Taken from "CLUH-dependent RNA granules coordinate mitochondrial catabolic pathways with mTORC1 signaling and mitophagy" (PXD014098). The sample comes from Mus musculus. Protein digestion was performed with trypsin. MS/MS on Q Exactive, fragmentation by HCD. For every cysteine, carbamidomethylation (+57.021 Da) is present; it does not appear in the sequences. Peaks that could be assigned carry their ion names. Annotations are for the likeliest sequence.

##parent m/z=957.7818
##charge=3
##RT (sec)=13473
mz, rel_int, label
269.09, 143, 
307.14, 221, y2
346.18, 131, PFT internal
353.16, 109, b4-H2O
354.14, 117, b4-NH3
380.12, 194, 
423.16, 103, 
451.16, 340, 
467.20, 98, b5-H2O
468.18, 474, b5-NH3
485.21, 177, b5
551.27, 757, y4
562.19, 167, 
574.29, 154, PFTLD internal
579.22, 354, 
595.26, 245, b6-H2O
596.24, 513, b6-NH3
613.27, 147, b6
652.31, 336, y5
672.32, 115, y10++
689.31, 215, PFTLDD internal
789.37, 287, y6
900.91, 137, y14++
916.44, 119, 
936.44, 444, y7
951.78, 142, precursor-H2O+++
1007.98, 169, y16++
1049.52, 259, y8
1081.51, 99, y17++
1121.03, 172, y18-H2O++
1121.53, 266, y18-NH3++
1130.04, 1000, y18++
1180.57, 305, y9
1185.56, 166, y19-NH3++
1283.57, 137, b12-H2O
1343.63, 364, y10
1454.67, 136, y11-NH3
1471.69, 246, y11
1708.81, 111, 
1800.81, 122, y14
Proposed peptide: QAGNNQPFTLDDVQYMIFHTPFCK
Certainty: confident
Mods: only the fixed ones
Monoisotopic mass: 2870.3156 Da
Precursor mass error: +2.8 ppm
Intensity explained: 84%
Cleavages seen: 14 of 23
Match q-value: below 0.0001
From protein: Hydroxymethylglutaryl-CoA synthase, mitochondrial (Hmgcs2, P54869)
Residues: 283-306
Protein's organism: Mus musculus